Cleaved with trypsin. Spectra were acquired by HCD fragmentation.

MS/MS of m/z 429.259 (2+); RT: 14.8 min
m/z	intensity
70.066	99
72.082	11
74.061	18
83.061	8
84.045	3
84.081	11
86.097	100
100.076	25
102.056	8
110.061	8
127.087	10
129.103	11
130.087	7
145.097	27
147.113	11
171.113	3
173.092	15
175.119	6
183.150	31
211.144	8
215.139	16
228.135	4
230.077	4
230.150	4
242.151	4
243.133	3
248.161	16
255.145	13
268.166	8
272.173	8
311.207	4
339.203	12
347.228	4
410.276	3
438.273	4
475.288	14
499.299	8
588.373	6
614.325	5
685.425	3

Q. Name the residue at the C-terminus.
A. Lysine (K).

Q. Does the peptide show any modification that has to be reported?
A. Modifications to report: none.

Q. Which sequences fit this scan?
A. ATPLGAVTK
Assignment confidence: high, 99%
Close rivals: n/a

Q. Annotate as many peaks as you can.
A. Imm-L/I = 86.097; Imm-P = 70.066; internal PL-CO = 183.150; a2 = 145.097; Imm-T = 74.061; y2 = 248.161; b2 = 173.092; y5 = 475.288; internal PLGA = 339.203; Imm-V = 72.082; y1 = 147.113; Imm-K-NH3 = 84.081; y1-H2O = 129.103; internal PL = 211.144; internal PLG = 268.166; y1-NH3 = 130.087; y6 = 588.373; internal GAV = 228.135; y2-H2O = 230.150; a3 = 242.151; internal PLGAV = 438.273; y3 = 347.228; internal LG = 171.113; y7 = 685.425